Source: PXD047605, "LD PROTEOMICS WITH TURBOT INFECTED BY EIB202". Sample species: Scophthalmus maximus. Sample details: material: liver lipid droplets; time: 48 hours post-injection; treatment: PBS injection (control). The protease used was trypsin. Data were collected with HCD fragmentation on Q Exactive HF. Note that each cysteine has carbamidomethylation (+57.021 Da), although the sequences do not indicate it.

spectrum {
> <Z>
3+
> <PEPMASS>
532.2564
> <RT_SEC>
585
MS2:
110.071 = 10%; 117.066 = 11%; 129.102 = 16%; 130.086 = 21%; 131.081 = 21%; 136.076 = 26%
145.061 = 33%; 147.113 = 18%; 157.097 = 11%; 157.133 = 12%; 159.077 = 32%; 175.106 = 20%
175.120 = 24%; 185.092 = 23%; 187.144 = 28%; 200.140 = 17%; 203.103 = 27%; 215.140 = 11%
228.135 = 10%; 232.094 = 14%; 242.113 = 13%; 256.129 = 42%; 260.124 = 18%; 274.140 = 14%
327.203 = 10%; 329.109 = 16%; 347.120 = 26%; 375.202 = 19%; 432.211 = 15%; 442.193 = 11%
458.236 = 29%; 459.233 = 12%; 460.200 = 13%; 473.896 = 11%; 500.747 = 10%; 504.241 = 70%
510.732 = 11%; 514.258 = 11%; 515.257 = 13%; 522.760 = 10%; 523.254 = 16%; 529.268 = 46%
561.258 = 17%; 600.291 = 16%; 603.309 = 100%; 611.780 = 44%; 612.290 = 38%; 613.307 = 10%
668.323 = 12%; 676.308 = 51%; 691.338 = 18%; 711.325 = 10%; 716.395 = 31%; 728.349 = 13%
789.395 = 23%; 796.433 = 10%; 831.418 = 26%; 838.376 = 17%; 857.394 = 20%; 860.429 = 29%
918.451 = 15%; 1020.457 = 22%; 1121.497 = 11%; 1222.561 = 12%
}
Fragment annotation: y1 +K at 147.113, y5 at 600.291, y6 +Q at 728.349, y7 +E at 857.394, y8 +Y at 1020.457, y8^2+ at 510.732, y9 +T at 1121.497, y9^2+ at 561.258, y10 +T at 1222.561, y10^2+ at 611.780, y11^2+ +I at 668.323, b2 +TG at 159.077, b3 +T at 260.124, y1-18 at 129.102, y1-17 at 130.086, y6-17 at 711.325, b3-18 at 242.113, a2 at 131.081, H immonium at 110.071, Y immonium at 136.076
Best match: TGTITTYEQAHNMK (almost certain)
Modified residues: none | Intensity explained: 27%
Further peaks fit a co-eluting peptide: SGSDLVEAER [z=2] - b2 at 145.061, y1 at 175.120, b3 at 232.094, b4 at 347.120, y3 at 375.202, y4 at 504.241, y5 at 603.309, y6 at 716.395, y7 at 831.418, y8 at 918.451